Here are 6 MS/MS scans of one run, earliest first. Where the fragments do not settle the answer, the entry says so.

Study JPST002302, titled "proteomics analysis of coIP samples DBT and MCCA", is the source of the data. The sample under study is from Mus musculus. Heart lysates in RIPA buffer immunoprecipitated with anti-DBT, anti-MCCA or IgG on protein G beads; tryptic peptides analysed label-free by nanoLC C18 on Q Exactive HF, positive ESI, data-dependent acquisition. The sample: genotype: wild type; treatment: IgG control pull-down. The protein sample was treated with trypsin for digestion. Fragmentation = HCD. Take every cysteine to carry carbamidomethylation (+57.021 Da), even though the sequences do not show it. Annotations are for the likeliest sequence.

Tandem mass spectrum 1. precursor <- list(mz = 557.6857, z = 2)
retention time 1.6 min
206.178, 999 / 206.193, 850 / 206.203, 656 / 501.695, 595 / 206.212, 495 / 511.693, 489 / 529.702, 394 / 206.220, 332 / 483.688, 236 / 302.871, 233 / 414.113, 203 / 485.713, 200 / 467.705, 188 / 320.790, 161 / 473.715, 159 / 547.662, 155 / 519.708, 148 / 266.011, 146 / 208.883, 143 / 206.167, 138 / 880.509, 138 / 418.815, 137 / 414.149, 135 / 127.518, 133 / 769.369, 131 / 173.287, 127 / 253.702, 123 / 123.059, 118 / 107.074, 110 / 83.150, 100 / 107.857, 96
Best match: none found

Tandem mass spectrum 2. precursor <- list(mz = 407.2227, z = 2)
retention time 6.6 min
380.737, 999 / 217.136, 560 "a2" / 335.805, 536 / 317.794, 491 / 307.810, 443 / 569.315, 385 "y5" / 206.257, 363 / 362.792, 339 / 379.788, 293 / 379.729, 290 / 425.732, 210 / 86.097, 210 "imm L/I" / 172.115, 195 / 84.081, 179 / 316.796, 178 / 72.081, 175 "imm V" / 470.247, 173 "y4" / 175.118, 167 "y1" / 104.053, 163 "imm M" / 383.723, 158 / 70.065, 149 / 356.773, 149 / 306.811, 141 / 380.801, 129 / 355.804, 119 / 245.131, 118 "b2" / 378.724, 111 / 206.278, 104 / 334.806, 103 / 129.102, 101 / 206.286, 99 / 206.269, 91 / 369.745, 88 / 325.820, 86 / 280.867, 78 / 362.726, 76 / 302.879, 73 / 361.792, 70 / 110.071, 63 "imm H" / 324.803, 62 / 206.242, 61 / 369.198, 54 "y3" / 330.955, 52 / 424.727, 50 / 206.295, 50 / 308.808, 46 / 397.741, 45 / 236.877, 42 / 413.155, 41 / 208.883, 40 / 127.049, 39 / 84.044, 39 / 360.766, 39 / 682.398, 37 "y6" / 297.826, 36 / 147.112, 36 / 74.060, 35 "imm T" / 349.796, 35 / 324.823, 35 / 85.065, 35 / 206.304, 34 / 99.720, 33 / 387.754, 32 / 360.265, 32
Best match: MIVTGHR [98%]

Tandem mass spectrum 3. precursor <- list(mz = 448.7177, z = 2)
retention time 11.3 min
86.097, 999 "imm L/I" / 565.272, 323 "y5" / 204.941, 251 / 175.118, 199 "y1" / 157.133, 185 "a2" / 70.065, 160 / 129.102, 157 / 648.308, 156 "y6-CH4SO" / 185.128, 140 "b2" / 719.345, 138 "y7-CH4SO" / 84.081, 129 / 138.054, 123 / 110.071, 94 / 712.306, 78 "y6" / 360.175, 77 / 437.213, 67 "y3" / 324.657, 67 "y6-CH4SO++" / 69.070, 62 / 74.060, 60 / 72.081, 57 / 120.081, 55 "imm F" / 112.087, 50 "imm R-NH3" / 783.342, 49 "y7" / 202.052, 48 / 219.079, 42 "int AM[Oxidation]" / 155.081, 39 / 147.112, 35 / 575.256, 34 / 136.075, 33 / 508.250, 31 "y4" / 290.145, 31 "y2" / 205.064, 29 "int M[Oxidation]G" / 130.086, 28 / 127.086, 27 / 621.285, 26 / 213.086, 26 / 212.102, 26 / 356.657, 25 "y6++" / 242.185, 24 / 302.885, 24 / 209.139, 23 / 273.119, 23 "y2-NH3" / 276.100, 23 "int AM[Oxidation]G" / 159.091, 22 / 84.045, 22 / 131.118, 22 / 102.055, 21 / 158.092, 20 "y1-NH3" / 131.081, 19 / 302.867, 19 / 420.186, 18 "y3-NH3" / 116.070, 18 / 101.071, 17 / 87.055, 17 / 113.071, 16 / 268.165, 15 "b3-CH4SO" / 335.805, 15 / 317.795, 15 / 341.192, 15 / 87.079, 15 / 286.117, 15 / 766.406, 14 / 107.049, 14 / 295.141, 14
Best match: IAM[Oxidation]GAFDR [99%]

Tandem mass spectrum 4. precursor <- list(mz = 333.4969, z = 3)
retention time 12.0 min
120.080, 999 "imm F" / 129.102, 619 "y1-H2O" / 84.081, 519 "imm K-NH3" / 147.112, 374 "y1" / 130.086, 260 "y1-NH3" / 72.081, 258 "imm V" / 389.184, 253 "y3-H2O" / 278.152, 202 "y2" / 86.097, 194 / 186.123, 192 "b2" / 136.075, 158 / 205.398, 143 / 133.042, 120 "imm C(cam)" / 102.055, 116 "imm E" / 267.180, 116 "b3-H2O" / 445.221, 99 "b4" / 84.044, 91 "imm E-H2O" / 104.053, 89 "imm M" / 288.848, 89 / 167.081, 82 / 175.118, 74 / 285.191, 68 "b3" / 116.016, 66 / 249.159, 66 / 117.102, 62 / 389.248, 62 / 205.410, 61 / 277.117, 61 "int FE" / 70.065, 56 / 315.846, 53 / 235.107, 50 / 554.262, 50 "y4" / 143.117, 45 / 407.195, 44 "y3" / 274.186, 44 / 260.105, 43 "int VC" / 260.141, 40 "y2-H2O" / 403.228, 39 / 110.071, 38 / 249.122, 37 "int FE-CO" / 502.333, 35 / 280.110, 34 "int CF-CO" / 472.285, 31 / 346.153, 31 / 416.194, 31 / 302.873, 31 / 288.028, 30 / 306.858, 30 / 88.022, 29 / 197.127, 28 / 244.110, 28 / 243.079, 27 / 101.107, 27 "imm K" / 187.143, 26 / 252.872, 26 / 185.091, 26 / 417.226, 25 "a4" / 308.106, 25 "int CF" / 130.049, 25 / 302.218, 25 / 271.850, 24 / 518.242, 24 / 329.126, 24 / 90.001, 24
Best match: GKVCFEMK [99%]

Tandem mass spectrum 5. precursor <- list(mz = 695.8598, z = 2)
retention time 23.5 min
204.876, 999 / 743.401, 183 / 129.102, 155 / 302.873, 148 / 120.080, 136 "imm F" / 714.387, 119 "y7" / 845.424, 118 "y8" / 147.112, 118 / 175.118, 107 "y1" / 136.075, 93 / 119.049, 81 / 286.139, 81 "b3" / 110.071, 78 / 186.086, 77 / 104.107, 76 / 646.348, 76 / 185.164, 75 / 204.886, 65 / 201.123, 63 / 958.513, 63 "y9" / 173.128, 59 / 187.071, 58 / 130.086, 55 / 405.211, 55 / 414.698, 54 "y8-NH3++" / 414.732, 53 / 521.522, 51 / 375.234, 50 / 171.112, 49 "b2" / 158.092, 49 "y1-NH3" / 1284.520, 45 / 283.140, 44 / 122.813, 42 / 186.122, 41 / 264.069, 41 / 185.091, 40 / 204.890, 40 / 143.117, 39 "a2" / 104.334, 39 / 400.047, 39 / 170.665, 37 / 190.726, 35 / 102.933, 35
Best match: VADFIMQGTVPGR [99%]

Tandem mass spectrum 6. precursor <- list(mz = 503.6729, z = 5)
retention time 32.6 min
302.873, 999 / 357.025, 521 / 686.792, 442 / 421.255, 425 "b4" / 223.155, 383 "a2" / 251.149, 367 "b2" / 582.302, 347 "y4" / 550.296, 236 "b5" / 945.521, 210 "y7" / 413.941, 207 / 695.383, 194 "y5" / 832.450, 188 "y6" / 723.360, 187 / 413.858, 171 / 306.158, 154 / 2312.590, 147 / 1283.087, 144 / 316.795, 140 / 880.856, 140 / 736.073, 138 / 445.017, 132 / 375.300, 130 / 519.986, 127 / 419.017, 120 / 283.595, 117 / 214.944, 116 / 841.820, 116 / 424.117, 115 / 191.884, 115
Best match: HIGIEPSLATYHHIIHLFYPR [90%]